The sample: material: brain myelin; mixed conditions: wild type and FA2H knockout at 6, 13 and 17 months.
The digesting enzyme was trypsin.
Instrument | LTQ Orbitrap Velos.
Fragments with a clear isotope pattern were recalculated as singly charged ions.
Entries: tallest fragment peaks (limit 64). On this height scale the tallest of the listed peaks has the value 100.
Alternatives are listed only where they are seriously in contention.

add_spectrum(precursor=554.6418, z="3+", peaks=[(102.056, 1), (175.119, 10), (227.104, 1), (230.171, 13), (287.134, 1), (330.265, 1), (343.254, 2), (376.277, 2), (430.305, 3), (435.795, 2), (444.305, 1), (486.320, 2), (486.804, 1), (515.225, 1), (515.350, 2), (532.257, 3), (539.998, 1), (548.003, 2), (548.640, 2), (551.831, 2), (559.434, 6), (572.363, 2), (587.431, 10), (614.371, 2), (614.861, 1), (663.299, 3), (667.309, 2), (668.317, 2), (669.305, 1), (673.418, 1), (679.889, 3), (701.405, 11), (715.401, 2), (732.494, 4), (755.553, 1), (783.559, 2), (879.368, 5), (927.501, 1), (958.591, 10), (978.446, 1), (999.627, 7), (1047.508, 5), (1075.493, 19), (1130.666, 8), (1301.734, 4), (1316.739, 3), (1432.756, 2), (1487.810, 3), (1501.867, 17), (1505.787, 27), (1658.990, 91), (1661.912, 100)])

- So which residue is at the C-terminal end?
  Arginine, symbol R.

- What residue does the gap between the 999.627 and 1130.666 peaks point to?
  The gap is 131.039, which matches methionine (M), residue mass 131.040.

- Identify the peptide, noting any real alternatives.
  (tmt)-K(tmt)PVSEMPMER - 99%

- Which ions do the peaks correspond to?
  m/z 175.119: y1
m/z 532.257: y4
m/z 663.299: y5
m/z 879.368: y7
m/z 978.446: y8
m/z 1075.493: y9
m/z 587.431: b1
m/z 783.559: b3
m/z 435.795: b4^2+
m/z 999.627: b5
m/z 1130.666: b6
m/z 614.371: b7^2+
m/z 679.889: b8^2+
m/z 1487.810: b9
m/z 287.134: y2-NH3
m/z 515.225: y4-NH3
m/z 559.434: a1
m/z 755.553: a3
m/z 548.640: prec-H2O^3+
m/z 1661.912: prec
m/z 102.056: imm E
m/z 230.171: cleaved tag

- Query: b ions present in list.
  b1, b3, b4, b5, b6, b7, b8 and b9.

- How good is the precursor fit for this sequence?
  By calculation the m/z is 554.6422, which means an error of -0.6 ppm.

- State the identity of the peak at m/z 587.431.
  m/z 587.431 = b1; the first residue (K), charge 1+.